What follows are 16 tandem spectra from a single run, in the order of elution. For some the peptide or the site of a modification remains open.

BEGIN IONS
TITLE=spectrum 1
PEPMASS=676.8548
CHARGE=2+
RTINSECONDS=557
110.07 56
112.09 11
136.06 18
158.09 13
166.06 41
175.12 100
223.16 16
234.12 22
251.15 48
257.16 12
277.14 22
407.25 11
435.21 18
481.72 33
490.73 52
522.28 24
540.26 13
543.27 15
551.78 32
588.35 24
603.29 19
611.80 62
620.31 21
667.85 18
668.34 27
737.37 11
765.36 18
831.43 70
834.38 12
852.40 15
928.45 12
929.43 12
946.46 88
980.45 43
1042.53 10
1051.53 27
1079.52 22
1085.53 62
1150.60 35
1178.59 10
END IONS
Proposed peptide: IHRDGGESQVVR
Certainty: 99%
Chemical formula: C55H93N21O19; Intensity explained: 87%
Fragment annotation: 110.07 -> immonium H | 112.09 -> immonium R-NH3 | 158.09 -> y1-NH3 | 175.12 -> y1 | 223.16 -> a2 | 251.15 -> b2 | 257.16 -> y2-NH3 | 407.25 -> b3 | 481.72 -> b9-H2O++ | 490.73 -> b9++ | 522.28 -> b4 | 540.26 -> b10++ | 543.27 -> y10-NH3++ | 551.78 -> y10++ | 588.35 -> y5 | 611.80 -> y11-NH3++ | 620.31 -> y11++ | 667.85 -> p-H2O++ | 668.34 -> p-NH3++ | 737.37 -> a7 | 765.36 -> b7 | 831.43 -> y8 | 834.38 -> b8-H2O | 852.40 -> b8 | 928.45 -> y9-H2O | 929.43 -> y9-NH3 | 946.46 -> y9 | 980.45 -> b9 | 1051.53 -> a10 | 1079.52 -> b10 | 1085.53 -> y10-NH3 | 1150.60 -> a11 | 1178.59 -> b11

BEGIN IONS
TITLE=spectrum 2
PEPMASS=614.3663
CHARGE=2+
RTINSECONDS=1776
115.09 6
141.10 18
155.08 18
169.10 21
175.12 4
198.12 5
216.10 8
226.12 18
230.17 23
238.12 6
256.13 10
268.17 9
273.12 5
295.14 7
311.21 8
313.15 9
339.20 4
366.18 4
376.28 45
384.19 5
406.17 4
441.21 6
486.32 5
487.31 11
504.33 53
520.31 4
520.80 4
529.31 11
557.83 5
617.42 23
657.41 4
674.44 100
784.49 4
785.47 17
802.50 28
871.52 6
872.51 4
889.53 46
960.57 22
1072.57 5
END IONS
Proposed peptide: IGPASQGLQK(+229.16)
Certainty: 99%
Chemical formula: C51[13C]4H95N14[15N]O16; Intensity explained: 94%
Fragment annotation: 141.10 -> PA-CO internal | 155.08 -> GP internal | 169.10 -> PA internal | 216.10 -> SQ internal | 226.12 -> GPA internal | 230.17 -> whole tag | 238.12 -> PAS-H2O internal | 256.13 -> PAS internal | 268.17 -> b3 | 273.12 -> SQG internal | 311.21 -> a4 | 313.15 -> GPAS internal | 339.20 -> b4 | 376.28 -> y1 | 384.19 -> PASQ internal | 441.21 -> PASQG internal | 486.32 -> y2-H2O | 487.31 -> y2-NH3 | 504.33 -> y2 | 520.31 -> y8-H2O++ | 520.80 -> y8-NH3++ | 529.31 -> y8++ | 557.83 -> y9++ | 617.42 -> y3 | 657.41 -> y4-NH3 | 674.44 -> y4 | 785.47 -> y5-NH3 | 802.50 -> y5 | 871.52 -> y6-H2O | 872.51 -> y6-NH3 | 889.53 -> y6 | 960.57 -> y7

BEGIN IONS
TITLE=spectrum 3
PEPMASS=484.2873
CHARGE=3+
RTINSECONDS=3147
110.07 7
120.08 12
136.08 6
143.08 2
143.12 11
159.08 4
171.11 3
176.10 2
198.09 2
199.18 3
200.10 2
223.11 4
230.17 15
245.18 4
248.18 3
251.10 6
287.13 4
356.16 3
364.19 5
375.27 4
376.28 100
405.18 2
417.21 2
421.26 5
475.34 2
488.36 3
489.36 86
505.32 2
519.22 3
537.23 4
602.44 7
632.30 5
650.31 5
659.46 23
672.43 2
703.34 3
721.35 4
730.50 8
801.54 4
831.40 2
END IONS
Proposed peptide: TGQSYLAAGLLK(+229.16)
Certainty: 99%
Chemical formula: C63[13C]4H112N15[15N]O19; Intensity explained: 86%
Fragment annotation: 136.08 -> immonium Y | 143.08 -> AA internal | 143.12 -> GL-CO internal | 159.08 -> b2 | 171.11 -> GL internal | 200.10 -> AAG internal | 223.11 -> SY-CO internal | 230.17 -> whole tag | 245.18 -> y2++ | 251.10 -> SY internal | 287.13 -> b3 | 356.16 -> b4-H2O | 364.19 -> SYL internal | 376.28 -> y1 | 489.36 -> y2 | 519.22 -> b5-H2O | 537.23 -> b5 | 602.44 -> y3 | 632.30 -> b6-H2O | 650.31 -> b6 | 659.46 -> y4 | 703.34 -> b7-H2O | 721.35 -> b7 | 730.50 -> y5 | 801.54 -> y6 | 831.40 -> b9-H2O

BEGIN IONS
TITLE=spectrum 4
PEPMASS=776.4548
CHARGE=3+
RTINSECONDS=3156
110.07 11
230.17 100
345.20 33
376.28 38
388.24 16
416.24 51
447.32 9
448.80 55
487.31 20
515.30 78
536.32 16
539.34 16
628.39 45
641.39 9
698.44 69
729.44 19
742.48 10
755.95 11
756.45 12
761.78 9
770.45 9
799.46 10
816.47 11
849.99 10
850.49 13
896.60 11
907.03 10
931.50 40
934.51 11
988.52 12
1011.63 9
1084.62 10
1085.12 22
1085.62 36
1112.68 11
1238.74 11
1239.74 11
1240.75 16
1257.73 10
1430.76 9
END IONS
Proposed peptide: (+229.16)-DAVITSN(+0.98)GLLTDK(+229.16)YK(+229.16) at M+1
Certainty: 90%
Chemical formula: C96[13C]12H179N20[15N]3O32; Intensity explained: 78%
Fragment annotation: 230.17 -> whole tag | 345.20 -> b1 | 376.28 -> y1 | 388.24 -> a2 | 416.24 -> b2 | 448.80 -> y3++ | 487.31 -> a3 | 515.30 -> b3 | 539.34 -> y2 | 628.39 -> b4 | 698.44 -> y8++ | 729.44 -> b5 | 755.95 -> y9++ | 756.45 -> y9++ 13C | 770.45 -> p-NH3+++ | 799.46 -> y10++ | 816.47 -> b6 | 849.99 -> y11++ | 850.49 -> y11++ 13C | 896.60 -> y3 | 931.50 -> b7 | 988.52 -> b8 | 1011.63 -> y4 | 1112.68 -> y5 | 1430.76 -> b12

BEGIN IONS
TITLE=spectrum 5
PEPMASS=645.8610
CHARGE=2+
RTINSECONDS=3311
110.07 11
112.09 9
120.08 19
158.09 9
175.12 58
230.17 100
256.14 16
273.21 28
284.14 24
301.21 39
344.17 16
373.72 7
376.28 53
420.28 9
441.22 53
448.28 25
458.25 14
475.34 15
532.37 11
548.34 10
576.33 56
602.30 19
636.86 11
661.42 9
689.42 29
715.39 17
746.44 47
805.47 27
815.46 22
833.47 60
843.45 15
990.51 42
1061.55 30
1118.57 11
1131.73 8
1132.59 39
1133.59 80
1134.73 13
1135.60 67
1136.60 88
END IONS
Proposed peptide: (+229.16)-AFQLGSPWR
Certainty: 50%
Not ruled out: (+229.16)-AFQIGSPWR (confidence 50%)
These differ only by I and L, which have the same mass.
Fragment annotation under the best match: 112.09 -> immonium R-NH3 | 120.08 -> immonium F | 158.09 -> y1-NH3 | 175.12 -> y1 | 230.17 -> whole tag | 256.14 -> PW-CO internal | 273.21 -> a1 | 284.14 -> PW internal | 301.21 -> b1 | 344.17 -> y2-NH3 | 420.28 -> a2 | 441.22 -> y3-NH3 | 448.28 -> b2 | 458.25 -> y3 | 548.34 -> a3 | 576.33 -> b3 | 602.30 -> y5 | 636.86 -> p-H2O++ | 661.42 -> a4 | 689.42 -> b4 | 715.39 -> y6 | 746.44 -> b5 | 805.47 -> a6 | 815.46 -> b6-H2O | 833.47 -> b6 | 843.45 -> y7 | 990.51 -> y8

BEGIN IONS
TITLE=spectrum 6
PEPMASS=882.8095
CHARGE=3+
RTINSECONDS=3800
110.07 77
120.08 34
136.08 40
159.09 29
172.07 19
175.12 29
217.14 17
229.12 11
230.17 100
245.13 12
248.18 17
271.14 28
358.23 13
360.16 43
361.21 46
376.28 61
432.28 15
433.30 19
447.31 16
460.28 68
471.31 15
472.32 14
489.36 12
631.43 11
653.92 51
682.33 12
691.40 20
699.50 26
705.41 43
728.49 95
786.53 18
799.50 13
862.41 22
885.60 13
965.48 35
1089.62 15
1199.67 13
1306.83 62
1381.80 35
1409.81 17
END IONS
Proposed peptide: MLDLYSQISSVPIGYNHPALAK(+229.16)
Certainty: 90%
Chemical formula: C118[13C]4H193N28[15N]O34S; Intensity explained: 45%
Fragment annotation: 110.07 -> immonium H | 136.08 -> immonium Y | 217.14 -> a2 | 230.17 -> whole tag | 245.13 -> b2 | 360.16 -> b3 | 376.28 -> y1 | 447.31 -> y2 | 631.43 -> y4 | 682.33 -> PIGYNH internal | 705.41 -> y11++ | 728.49 -> y5 | 1199.67 -> y9 | 1409.81 -> y11

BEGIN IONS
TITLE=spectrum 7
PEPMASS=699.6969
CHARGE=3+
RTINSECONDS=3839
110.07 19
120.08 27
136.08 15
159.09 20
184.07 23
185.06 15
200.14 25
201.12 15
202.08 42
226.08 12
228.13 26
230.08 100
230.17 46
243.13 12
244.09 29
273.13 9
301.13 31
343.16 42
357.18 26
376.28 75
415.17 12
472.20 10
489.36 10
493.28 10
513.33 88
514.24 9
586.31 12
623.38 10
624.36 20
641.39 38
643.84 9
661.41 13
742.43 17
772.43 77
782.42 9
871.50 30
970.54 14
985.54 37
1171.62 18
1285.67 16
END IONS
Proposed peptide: NDIENILNWNVMQHK(+229.16)
Certainty: 99%
Chemical formula: C89[13C]4H146N25[15N]O27S; Intensity explained: 84%
Fragment annotation: 110.07 -> immonium H | 159.09 -> immonium W | 200.14 -> NI-CO internal | 202.08 -> a2 | 226.08 -> EN-H2O internal | 228.13 -> NI internal | 230.08 -> b2 | 230.17 -> whole tag | 243.13 -> IE internal | 244.09 -> EN internal | 273.13 -> NW-CO internal | 301.13 -> NW internal | 343.16 -> b3 | 357.18 -> IEN internal | 376.28 -> y1 | 415.17 -> NWN internal | 472.20 -> b4 | 493.28 -> y6++ | 513.33 -> y2 | 514.24 -> NWNV internal | 586.31 -> y7++ | 623.38 -> y3-H2O | 624.36 -> y3-NH3 | 641.39 -> y3 | 772.43 -> y4 | 871.50 -> y5 | 985.54 -> y6 | 1171.62 -> y7 | 1285.67 -> y8

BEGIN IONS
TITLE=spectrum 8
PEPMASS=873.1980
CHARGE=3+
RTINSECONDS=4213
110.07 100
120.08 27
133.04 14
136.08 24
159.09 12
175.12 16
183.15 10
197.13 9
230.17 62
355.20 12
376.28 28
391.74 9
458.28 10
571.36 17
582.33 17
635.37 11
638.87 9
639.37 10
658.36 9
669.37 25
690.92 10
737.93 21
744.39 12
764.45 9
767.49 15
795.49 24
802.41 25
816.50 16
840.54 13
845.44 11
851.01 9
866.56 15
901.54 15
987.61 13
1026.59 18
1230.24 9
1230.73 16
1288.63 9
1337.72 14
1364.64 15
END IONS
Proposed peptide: (+229.16)-K(+229.16)NN(+0.98)GK(+229.16)EDLIWEILK(+229.16)
Certainty: 25%
Fragment annotation: 159.09 -> immonium W | 230.17 -> whole tag | 376.28 -> y1 | 737.93 -> b7++ | 816.50 -> b3 | 851.01 -> b9++ | 901.54 -> y11++

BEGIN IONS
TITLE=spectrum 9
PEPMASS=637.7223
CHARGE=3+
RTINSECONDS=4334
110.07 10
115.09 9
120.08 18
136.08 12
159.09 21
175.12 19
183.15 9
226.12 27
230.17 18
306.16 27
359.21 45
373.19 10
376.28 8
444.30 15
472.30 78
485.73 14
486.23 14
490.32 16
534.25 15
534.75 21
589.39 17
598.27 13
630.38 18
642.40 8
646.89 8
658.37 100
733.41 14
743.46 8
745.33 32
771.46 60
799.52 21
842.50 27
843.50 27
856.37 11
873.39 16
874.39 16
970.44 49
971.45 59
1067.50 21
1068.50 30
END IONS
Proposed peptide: IAEVGGVPYLLPLVNK(+229.16)
Certainty: 75%
Fragment annotation: 136.08 -> immonium Y | 230.17 -> whole tag | 376.28 -> y1 | 490.32 -> y2 | 589.39 -> y3 | 799.52 -> y5

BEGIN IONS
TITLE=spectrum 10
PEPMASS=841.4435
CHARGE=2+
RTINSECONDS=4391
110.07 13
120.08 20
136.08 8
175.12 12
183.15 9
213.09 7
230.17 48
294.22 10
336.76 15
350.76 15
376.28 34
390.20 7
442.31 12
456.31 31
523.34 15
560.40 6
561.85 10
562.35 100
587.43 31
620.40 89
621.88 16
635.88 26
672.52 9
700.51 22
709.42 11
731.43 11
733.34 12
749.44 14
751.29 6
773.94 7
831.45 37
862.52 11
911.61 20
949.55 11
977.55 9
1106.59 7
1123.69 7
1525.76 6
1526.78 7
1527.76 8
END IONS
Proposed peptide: (+229.16)-C(+57.02)VEDYLSAILNR
Certainty: 55%
Fragment annotation: 136.08 -> immonium Y | 175.12 -> y1 | 230.17 -> whole tag | 390.20 -> b1 | 733.34 -> b4 | 949.55 -> y8

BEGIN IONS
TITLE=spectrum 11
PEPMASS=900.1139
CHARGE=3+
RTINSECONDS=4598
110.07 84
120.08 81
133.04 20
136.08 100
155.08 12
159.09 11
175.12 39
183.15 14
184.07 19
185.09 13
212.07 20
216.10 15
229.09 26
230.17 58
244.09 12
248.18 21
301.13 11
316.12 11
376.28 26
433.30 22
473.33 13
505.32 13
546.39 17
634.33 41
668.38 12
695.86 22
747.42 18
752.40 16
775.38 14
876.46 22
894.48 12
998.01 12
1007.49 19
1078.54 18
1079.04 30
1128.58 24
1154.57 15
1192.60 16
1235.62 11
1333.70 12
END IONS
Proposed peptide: NNSQVYGC(+57.02)RPLALAFMELTVMQR
Certainty: 90%
Chemical formula: C116H188N34O34S3; Intensity explained: 50%
Fragment annotation: 120.08 -> immonium F | 133.04 -> immonium C(cam) | 136.08 -> immonium Y | 175.12 -> y1 | 212.07 -> b2-NH3 | 216.10 -> SQ internal | 229.09 -> b2 | 316.12 -> b3 | 634.33 -> y5 | 747.42 -> y6 | 876.46 -> y7 | 1007.49 -> y8 | 1078.54 -> y18++ | 1079.04 -> y18++ 13C | 1154.57 -> y9 | 1235.62 -> y21++

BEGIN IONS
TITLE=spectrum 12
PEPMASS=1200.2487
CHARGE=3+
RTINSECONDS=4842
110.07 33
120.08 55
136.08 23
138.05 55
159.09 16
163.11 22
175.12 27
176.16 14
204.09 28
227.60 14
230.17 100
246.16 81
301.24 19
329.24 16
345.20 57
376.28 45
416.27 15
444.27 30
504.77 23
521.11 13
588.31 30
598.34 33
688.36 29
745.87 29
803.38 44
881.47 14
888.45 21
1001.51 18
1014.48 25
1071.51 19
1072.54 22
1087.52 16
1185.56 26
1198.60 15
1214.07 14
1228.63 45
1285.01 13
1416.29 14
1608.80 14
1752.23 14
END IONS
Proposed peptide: (+229.16)-VGPDTERIYDDDFFQNLDGVANALDNIDAR at M+1
Certainty: 90%
Chemical formula: C153[13C]4H238N41[15N]O55; Intensity explained: 57%
Fragment annotation: 120.08 -> immonium F | 136.08 -> immonium Y | 175.12 -> y1 | 230.17 -> whole tag | 246.16 -> y2 | 301.24 -> a1 | 329.24 -> b1 | 588.31 -> y5 | 598.34 -> b4 | 688.36 -> b10++ | 745.87 -> b11++ | 803.38 -> b12++ | 1001.51 -> y9 | 1014.48 -> b15++ | 1071.51 -> b16++ | 1072.54 -> y10 | 1185.56 -> b18++ | 1214.07 -> b19++ | 1228.63 -> y12

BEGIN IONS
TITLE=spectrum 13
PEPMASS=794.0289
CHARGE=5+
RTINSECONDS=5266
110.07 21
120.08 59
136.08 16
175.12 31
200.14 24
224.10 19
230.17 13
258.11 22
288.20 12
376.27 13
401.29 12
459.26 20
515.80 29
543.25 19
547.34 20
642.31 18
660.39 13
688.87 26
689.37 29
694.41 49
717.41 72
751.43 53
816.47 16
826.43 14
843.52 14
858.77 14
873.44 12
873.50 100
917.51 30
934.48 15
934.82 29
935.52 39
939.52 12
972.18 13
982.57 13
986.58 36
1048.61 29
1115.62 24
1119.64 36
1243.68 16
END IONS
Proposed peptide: NISQK(+229.16)DIEDSIK(+229.16)GELSGHFEDLLLAIVHC(+57.02)AR
Certainty: 60%
Fragment annotation: 110.07 -> immonium H | 120.08 -> immonium F | 175.12 -> y1 | 200.14 -> a2 | 230.17 -> whole tag | 543.25 -> y4 | 642.31 -> y5 | 826.43 -> y7 | 934.48 -> b21+++ | 934.82 -> b21+++ 13C | 935.52 -> b13-NH3++ | 939.52 -> y8 | 972.18 -> b22+++

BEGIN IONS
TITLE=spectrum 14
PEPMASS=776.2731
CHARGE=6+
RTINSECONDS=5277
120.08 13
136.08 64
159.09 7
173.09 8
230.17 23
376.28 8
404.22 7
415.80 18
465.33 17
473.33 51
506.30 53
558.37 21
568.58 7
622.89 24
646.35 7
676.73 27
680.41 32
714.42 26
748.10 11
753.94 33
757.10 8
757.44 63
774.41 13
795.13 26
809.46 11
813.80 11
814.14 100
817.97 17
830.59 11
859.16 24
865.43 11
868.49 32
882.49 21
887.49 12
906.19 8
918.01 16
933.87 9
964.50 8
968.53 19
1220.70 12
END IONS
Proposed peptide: (+229.16)-TAHK(+229.16)N(+0.98)GSTLK(+229.16)ETAIELGYLTAEQFDEWVK(+229.16)PK(+229.16) at M+1
Certainty: 90%
Chemical formula: C198[13C]20H345N44[15N]5O61; Intensity explained: 86%
Fragment annotation: 120.08 -> immonium F | 136.08 -> immonium Y | 159.09 -> immonium W | 173.09 -> TA internal | 230.17 -> whole tag | 376.28 -> y1 | 415.80 -> y3++ | 465.33 -> y4++ | 473.33 -> y2 | 506.30 -> b5++ | 558.37 -> y5++ | 622.89 -> y6++ | 676.73 -> b13+++ | 680.41 -> y7++ | 714.42 -> b14+++ | 753.94 -> y8++ | 757.44 -> b15+++ | 795.13 -> b16+++ | 809.46 -> y9-NH3++ | 814.14 -> b17+++ | 817.97 -> y9++ | 830.59 -> y3 | 868.49 -> b18+++ | 882.49 -> y10++ | 906.19 -> b19+++ | 918.01 -> y11++ | 968.53 -> y12++ | 1220.70 -> b17++

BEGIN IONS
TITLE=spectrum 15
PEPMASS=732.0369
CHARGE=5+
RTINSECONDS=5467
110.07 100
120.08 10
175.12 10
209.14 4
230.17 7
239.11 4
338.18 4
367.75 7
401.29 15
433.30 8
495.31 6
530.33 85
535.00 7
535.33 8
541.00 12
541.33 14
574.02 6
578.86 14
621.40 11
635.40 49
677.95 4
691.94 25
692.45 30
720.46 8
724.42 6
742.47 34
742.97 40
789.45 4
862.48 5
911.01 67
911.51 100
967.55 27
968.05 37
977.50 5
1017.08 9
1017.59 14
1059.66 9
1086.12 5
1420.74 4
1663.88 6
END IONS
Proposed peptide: (+229.16)-K(+229.16)FPLDPLITHVLPFEK(+229.16)INEAFDLLR at M+3
Certainty: 99%
Chemical formula: C166[13C]12H281N36[15N]3O42; Intensity explained: 91%
Fragment annotation: 110.07 -> immonium H | 120.08 -> immonium F | 175.12 -> y1 | 230.17 -> whole tag | 239.11 -> TH internal | 338.18 -> THV internal | 367.75 -> b2++ | 401.29 -> y3 | 530.33 -> b5++ | 541.00 -> b10+++ | 541.33 -> b10+++ 13C | 574.02 -> b11+++ | 578.86 -> b6++ | 635.40 -> b7++ | 691.94 -> b8++ | 692.45 -> b8++ 13C | 724.42 -> y10++ | 742.47 -> b9++ | 742.97 -> b9++ 13C | 862.48 -> y12++ | 911.01 -> y13++ | 911.51 -> y13++ 13C | 967.55 -> y14++ | 968.05 -> y14++ 13C | 977.50 -> y8 | 1017.08 -> y15++ | 1017.59 -> y15++ 13C | 1059.66 -> b5

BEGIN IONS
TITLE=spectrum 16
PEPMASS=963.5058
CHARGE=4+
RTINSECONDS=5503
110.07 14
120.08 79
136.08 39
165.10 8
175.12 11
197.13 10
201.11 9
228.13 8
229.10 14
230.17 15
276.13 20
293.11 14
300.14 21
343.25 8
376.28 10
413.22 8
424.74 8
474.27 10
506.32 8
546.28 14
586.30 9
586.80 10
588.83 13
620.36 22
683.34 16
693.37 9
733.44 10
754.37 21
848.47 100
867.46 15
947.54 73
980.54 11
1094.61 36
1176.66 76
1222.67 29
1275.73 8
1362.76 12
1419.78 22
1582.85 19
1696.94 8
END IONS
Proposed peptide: (+229.16)-LYNLDVFQYELNNPMALYGSVPVLLAHSFHR at M+1
Certainty: 98%
Chemical formula: C177[13C]4H270N43[15N]O47S; Intensity explained: 92%
Fragment annotation: 110.07 -> immonium H | 120.08 -> immonium F | 136.08 -> immonium Y | 175.12 -> y1 | 197.13 -> VP internal | 201.11 -> PM-CO internal | 228.13 -> NL internal | 229.10 -> PM internal | 230.17 -> whole tag | 276.13 -> FQ internal | 293.11 -> YE internal | 300.14 -> PMA internal | 343.25 -> b1 | 413.22 -> PMAL internal | 506.32 -> b2 | 546.28 -> y4 | 588.83 -> y10++ | 620.36 -> b3 | 683.34 -> y5 | 733.44 -> b4 | 754.37 -> y6 | 848.47 -> b5 | 867.46 -> y7 | 947.54 -> b6 | 980.54 -> y8 | 1094.61 -> b7 | 1176.66 -> y10 | 1222.67 -> b8 | 1275.73 -> y11 | 1362.76 -> y12 | 1419.78 -> y13 | 1582.85 -> y14

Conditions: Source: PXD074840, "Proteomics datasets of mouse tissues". Species: Mus musculus. Recorded for this sample: strain: C57BL/6N; sex: male and female mixed in TMT set. The sample was digested using trypsin. Instrument used: Orbitrap Exploris 240. Fragmentation used: HCD.